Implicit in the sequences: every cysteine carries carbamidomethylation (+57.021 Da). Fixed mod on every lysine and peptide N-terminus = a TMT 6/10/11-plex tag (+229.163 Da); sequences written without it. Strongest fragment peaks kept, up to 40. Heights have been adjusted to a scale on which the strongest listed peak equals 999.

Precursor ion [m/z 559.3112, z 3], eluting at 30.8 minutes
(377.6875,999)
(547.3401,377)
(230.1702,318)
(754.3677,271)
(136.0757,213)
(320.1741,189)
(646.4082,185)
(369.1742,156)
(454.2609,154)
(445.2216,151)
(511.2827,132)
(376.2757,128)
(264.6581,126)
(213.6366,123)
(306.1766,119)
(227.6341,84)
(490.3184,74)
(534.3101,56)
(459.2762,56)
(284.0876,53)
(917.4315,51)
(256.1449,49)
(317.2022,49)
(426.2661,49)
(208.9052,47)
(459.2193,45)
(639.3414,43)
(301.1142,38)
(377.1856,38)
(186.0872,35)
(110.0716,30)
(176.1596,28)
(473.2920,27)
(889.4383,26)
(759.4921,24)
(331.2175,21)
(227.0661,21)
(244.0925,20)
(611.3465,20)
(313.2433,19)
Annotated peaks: [(377.69, "b5^2"), (547.34, "y3"), (230.17, "cleaved tag"), (754.37, "b5"), (136.08, "imm(Y)"), (320.17, "b4^2"), (646.41, "y4"), (369.17, "b5-17^2"), (454.26, "b2"), (511.28, "b3"), (376.28, "y1"), (227.63, "b2^2"), (490.32, "y2"), (917.43, "b6"), (256.14, "b3^2"), (317.20, "b1"), (426.27, "a2"), (459.22, "b6^2"), (639.34, "b4"), (301.11, "int(GQD)"), (186.09, "int(GQ)"), (110.07, "imm(H)"), (473.29, "y2-17"), (889.44, "a6"), (759.49, "y5"), (244.09, "int(QD)"), (611.35, "a4")]
ID: SHGQDYLVGNK
Probability correct: 99%
Alternatives: nothing close
Modifications: only the fixed ones | Molecular formula: C68[13C]8H120N18[15N]2O22 | Calculated monoisotopic mass: 1674.9095 Da | Mass error: +1.3 ppm | Matched intensity: 82% | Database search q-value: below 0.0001

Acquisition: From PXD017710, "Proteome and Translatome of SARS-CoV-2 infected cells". Organism: Homo sapiens. Recorded for this sample: run type: fraction series; material: cells; fraction: 3. Proteolytic enzyme: trypsin. Instrument: Q Exactive HF, HCD.